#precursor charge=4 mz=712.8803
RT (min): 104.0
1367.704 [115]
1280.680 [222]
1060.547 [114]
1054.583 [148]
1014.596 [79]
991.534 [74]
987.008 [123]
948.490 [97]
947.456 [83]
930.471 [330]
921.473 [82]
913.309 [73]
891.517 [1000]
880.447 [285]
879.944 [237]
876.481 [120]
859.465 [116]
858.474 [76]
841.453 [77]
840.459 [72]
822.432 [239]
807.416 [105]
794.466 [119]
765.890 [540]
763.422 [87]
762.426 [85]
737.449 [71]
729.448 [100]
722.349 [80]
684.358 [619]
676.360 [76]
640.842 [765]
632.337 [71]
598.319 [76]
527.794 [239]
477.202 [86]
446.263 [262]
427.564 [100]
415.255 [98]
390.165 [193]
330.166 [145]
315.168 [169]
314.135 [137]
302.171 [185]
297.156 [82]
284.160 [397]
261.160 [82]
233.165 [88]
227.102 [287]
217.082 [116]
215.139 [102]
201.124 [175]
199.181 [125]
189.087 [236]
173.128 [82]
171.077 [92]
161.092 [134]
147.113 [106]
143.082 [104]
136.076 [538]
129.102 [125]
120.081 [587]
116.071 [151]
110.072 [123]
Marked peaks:
147.113	y1
737.449	y6
794.466	y7
891.517	y8
446.263	y8^2
1054.583	y9
527.794	y9^2
1280.680	y11
640.842	y11^2
427.564	y11^3
1367.704	y12
684.358	y12^2
765.890	y13^2
822.432	y14^2
879.944	y15^2
930.471	y16^2
987.008	y17^2
1060.547	y18^2
189.087	b2
302.171	b3
415.255	b4
876.481	b8
129.102	y1-18
921.473	y16-18^2
171.077	b2-18
284.160	b3-18
598.319	b6-18
858.474	b8-18
859.465	b8-17
161.092	a2
173.128	SL-28 internal
201.124	SL internal
215.139	TL internal
217.082	TD internal
227.102	PE internal
233.165	LF-28 internal
261.160	LF internal
297.156	INS-18 internal
314.135	SPE internal
315.168	INS internal
330.166	LTD internal
390.165	PEY internal
477.202	YSPE internal
110.072	imm. H
120.081	imm. F
136.076	imm. Y
880.447	y15^2 M+1
Proposed peptide: STLINSLFLTDLYSPEYPGPSHRIK, 0.99
Elemental formula: C131H202N32O39
Theoretical neutral mass: 2847.4807 Da
Matched intensity: 87%
From protein: Septin-7 (Septin7, O55131)
Neutral mass: 2847.492 Da
Stretches of unproven order: S1-T2, N5-L7, P15-E16, P20-I24

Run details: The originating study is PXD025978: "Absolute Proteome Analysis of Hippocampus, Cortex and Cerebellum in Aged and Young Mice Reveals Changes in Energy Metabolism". The sample was taken from Mus musculus. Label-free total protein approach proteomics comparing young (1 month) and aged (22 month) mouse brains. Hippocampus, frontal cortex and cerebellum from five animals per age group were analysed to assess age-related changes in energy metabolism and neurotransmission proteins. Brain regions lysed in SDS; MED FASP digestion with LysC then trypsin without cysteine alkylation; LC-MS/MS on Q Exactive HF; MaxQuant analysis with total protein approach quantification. Sample conditions: strain: C57BL/10J; extract: SDS lysate, MED FASP LysC and trypsin digest. Digestion was done with trypsin. Data were collected with HCD fragmentation on Q Exactive HF.